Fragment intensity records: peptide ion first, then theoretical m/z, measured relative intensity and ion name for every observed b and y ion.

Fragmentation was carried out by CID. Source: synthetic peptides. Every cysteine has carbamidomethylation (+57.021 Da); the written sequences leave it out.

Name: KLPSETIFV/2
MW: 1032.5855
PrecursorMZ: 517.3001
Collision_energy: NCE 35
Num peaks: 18
242.186 15 b2
265.155 87 y2
278.160 1 b5(2+)
328.684 5 b6(2+)
339.239 4 b3
378.239 4 y3
385.226 4 b7(2+)
426.271 15 b4
458.761 68 b8(2+)
479.286 19 y4
555.314 13 b5
608.329 1 y5
656.361 9 b6
695.361 2 y6
769.445 100 b7
792.414 43 y7
905.498 3 y8
916.514 69 b8

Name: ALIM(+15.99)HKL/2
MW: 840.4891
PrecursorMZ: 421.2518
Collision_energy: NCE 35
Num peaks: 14
132.102 7 y1
185.128 49 b2
260.197 23 y2
298.213 9 b3
329.191 95 y5(2+)
355.705 44 b6(2+)
385.733 53 y6(2+)
397.256 25 y3
445.248 7 b4
544.291 49 y4
582.307 19 b5
657.375 100 y5
710.402 18 b6
770.459 2 y6

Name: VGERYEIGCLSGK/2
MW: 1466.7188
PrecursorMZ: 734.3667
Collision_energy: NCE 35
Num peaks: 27
286.140 3 b3
291.166 56 y3
404.250 29 y4
424.219 3 b7(2+)
432.218 3 y8(2+)
442.241 47 b4
452.730 2 b8(2+)
513.750 3 y9(2+)
532.745 6 b9(2+)
564.281 22 y5
589.287 6 b10(2+)
591.800 66 y10(2+)
605.304 28 b5
621.302 100 y6
632.803 9 b11(2+)
656.322 13 y11(2+)
661.314 8 b12(2+)
684.832 22 y12(2+)
847.431 94 b7
863.429 13 y8
904.452 33 b8
1026.492 27 y9
1064.483 50 b9
1177.567 76 b10
1182.594 3 y10
1264.599 49 b11
1321.620 32 b12